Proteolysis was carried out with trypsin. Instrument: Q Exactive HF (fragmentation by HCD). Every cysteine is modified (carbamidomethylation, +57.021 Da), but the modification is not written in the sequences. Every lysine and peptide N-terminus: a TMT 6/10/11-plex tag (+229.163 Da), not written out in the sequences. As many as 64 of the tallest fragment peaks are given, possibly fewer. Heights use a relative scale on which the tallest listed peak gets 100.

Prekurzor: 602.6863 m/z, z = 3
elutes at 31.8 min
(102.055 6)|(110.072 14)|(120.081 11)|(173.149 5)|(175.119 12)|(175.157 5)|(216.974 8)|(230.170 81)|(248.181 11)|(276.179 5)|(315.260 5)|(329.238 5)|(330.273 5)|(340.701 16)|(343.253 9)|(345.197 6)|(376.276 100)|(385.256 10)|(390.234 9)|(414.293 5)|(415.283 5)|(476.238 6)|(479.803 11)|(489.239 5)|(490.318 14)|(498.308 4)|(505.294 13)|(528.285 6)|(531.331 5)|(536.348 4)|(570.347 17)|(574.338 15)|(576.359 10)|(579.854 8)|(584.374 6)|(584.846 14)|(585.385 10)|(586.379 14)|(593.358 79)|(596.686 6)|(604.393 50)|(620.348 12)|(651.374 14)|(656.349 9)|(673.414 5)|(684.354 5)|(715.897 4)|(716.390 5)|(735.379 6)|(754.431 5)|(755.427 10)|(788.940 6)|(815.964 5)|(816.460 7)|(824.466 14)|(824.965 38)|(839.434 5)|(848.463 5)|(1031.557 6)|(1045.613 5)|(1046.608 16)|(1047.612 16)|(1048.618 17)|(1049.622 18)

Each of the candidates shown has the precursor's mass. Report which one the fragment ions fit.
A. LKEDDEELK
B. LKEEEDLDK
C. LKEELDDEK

Selected: C, LKEELDDEK. How many b and y ions match? 4 for A, 7 for B and 10 for C.

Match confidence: almost certain, 99%
Fragment assignments: 376.276 (y1), 620.348 (y3), 735.379 (y4), 848.463 (y5), 343.253 (b1), 415.283 (b3^2), 479.803 (b4^2), 536.348 (b5^2), 651.374 (b7^2), 715.897 (b8^2), 584.846 (b6-H2O^2), 315.260 (a1), 596.686 (precursor-H2O^3), 102.055 (immonium E), 230.170 (intact tag)